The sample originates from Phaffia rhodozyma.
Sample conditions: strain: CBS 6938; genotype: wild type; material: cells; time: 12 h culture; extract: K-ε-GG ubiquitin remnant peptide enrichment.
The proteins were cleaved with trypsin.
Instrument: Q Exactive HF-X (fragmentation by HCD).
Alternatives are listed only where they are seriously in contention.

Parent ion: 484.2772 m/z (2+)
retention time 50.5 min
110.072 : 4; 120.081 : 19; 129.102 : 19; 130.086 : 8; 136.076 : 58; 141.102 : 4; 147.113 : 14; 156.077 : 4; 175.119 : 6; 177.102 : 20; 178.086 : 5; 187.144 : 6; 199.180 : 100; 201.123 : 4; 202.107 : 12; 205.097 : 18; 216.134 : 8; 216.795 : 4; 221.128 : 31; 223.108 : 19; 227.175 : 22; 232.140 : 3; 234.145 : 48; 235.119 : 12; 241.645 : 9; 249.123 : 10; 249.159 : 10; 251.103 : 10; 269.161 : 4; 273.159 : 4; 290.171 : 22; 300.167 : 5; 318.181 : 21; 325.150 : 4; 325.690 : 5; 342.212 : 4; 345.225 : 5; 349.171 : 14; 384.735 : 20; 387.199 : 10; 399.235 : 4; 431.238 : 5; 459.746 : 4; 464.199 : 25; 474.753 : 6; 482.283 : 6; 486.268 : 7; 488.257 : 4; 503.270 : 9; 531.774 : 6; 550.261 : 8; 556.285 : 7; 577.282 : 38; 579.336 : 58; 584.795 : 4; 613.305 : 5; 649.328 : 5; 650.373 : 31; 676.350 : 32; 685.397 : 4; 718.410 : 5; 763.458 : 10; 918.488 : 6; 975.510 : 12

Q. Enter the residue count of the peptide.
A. Number of residues: 9.

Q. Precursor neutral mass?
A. 966.540 Da = 2 × (m/z − 1.00728).

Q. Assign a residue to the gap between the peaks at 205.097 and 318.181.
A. The gap comes to 113.084. The residue that fits is leucine or isoleucine (L/I), residue mass 113.084.

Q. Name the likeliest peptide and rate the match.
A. GFIAPHIGR (confidence 99%)

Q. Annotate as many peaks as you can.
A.
175.119	y1
232.140	y2
345.225	y3
482.283	y4
241.645	y4^2+
579.336	y5
290.171	y5^2+
650.373	y6
325.690	y6^2+
763.458	y7
205.097	b2
318.181	b3
486.268	b5
300.167	b3-18
177.102	a2
110.072	immonium H
120.081	immonium F

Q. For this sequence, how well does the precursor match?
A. Theory gives m/z 484.2772; the error is then -0.1 ppm.

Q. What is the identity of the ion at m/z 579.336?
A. m/z 579.336 is assigned as y5, that is, the last 5 residues (PHIGR), charge 1+.